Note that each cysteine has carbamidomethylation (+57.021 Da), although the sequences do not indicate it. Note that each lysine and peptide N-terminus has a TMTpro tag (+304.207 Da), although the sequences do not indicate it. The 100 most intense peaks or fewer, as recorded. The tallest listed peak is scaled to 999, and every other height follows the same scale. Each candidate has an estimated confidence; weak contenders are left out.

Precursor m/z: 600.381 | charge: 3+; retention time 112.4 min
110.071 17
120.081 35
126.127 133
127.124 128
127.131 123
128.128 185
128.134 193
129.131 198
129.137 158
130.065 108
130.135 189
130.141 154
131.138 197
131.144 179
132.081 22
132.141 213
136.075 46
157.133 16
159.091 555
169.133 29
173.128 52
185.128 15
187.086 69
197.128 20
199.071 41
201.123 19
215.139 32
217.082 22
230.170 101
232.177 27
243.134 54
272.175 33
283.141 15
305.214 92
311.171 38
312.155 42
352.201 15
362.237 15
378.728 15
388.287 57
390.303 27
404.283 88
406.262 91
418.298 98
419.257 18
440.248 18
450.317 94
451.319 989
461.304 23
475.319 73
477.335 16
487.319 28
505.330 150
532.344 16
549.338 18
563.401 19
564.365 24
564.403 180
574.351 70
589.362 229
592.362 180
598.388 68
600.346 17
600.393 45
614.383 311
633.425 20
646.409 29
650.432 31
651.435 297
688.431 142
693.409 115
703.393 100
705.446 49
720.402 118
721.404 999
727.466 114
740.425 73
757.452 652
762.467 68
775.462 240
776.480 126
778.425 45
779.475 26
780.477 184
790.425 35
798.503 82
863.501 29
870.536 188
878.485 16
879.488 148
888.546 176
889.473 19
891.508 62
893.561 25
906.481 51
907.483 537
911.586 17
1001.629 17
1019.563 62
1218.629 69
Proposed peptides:
#1 VANVSLLALYK, probability 99%
Modified residues: only the fixed ones
Share of listed intensity explained: 48%
Bond coverage: 10 of 10
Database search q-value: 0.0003
Protein: Small ribosomal subunit protein uS12 (Rps23, P62267)
Position in protein: 125-135
Taxon: Mus musculus
Order taken from the database: none
Identified fragments:
tag reporter 126.127
tag reporter 127.124
tag reporter 127.131
tag reporter 128.128
tag reporter 128.134
tag reporter 129.131
tag reporter 129.137
tag reporter 130.135
tag reporter 130.141
tag reporter 131.138
tag reporter 131.144
tag reporter 132.141
imm(Y) 136.075
cleaved tag 305.214
b1+ 404.283
y1+ 451.319
b2+ 475.319
b3+ 589.362
y2+ 614.383
b4+ 688.431
y3+ 727.466
b5-H2O+ 757.452
b5+ 775.462
y4+ 798.503
b6-H2O+ 870.536
b6+ 888.546
y5+ 911.586
b7+ 1001.629
Another precursor seems to contribute: TVSEWLESIK, charge 3, m/z 600.68; its peaks: b2+ 505.330, y2+ 564.403, b3+ 592.362, y3+ 651.435, b4+ 721.404, y4+ 780.477, y5+ 893.561, b5+ 907.483

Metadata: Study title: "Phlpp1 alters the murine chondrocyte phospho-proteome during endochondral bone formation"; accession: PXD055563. Sample source (organism): Mus musculus. Conditions of this sample: material: chondrocytes; extract: total protein (unenriched); fraction: 01. Enzymatic digestion was performed using trypsin. Acquisition instrument: Orbitrap Fusion Lumos.